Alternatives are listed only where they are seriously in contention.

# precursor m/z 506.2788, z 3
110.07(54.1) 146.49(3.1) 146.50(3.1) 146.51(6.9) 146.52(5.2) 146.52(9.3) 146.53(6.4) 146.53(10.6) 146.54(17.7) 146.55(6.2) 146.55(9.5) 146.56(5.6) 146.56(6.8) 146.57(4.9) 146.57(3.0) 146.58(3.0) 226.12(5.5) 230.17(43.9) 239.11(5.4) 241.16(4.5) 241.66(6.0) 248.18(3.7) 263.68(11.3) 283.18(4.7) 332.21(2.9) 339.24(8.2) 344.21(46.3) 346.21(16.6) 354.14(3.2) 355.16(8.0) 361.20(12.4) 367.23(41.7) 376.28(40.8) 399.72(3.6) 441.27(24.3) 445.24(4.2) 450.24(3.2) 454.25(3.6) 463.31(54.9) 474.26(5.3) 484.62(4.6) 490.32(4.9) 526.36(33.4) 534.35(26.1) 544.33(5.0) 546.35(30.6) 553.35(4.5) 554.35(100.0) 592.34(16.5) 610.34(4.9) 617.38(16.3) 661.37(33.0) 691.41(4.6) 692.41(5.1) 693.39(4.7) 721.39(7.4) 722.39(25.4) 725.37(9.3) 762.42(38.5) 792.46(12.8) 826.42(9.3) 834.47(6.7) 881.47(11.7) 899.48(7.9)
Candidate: [+229.1629]-NPIHTDM[+15.9949]SK[+229.1629], near certain
Mods: a TMT 6/10/11-plex tag on the N-terminus, oxidation on M7 and a TMT 6/10/11-plex tag on K9; Chemical formula: C59[13C]8H111N15[15N]2O20S; Calculated mass: 1515.8121 Da; Precursor error: +1.6 ppm; Share of listed intensity explained: 62%; From protein: Aquaporin-11 (Aqp11, Q8BHH1); Taxon: Mus musculus
Ion assignments:
110.07(54.1) [immonium H] 146.49(3.1) [unknown] 146.50(3.1) [unknown] 146.51(6.9) [unknown] 146.52(5.2) [unknown] 146.52(9.3) [unknown] 146.53(6.4) [unknown] 146.53(10.6) [unknown] 146.54(17.7) [unknown] 146.55(6.2) [unknown] 146.55(9.5) [unknown] 146.56(5.6) [unknown] 146.56(6.8) [unknown] 146.57(4.9) [unknown] 146.57(3.0) [unknown] 146.58(3.0) [unknown] 226.12(5.5) [unknown] 230.17(43.9) [tag ion] 239.11(5.4) [HT internal] 241.16(4.5) [unknown] 241.66(6.0) [unknown] 248.18(3.7) [unknown] 263.68(11.3) [unknown] 283.18(4.7) [unknown] 332.21(2.9) [unknown] 339.24(8.2) [unknown] 344.21(46.3) [b1+] 346.21(16.6) [b4++] 354.14(3.2) [HTD internal] 355.16(8.0) [unknown] 361.20(12.4) [unknown] 367.23(41.7) [unknown] 376.28(40.8) [y1+] 399.72(3.6) [unknown] 441.27(24.3) [b2+] 445.24(4.2) [b6-H2O++] 450.24(3.2) [unknown] 454.25(3.6) [b6++] 463.31(54.9) [y2+] 474.26(5.3) [unknown] 484.62(4.6) [unknown] 490.32(4.9) [unknown] 526.36(33.4) [a3+] 534.35(26.1) [unknown] 544.33(5.0) [unknown] 546.35(30.6) [y3-CH4SO+] 553.35(4.5) [unknown] 554.35(100.0) [b3+] 592.34(16.5) [unknown] 610.34(4.9) [y3+] 617.38(16.3) [unknown] 661.37(33.0) [y4-CH4SO+] 691.41(4.6) [b4+] 692.41(5.1) [unknown] 693.39(4.7) [unknown] 721.39(7.4) [unknown] 722.39(25.4) [unknown] 725.37(9.3) [y4+] 762.42(38.5) [y5-CH4SO+] 792.46(12.8) [b5+] 826.42(9.3) [y5+] 834.47(6.7) [unknown] 881.47(11.7) [unknown] 899.48(7.9) [y6-CH4SO+]

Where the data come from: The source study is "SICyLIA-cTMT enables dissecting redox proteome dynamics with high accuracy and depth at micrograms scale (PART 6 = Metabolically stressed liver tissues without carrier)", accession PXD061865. This sample is of Mus musculus origin. The proteins had been digested by trypsin. Spectra were acquired on Orbitrap Fusion Lumos. Multiply charged fragments may be listed at their singly charged m/z, since the data were charge-deconvoluted.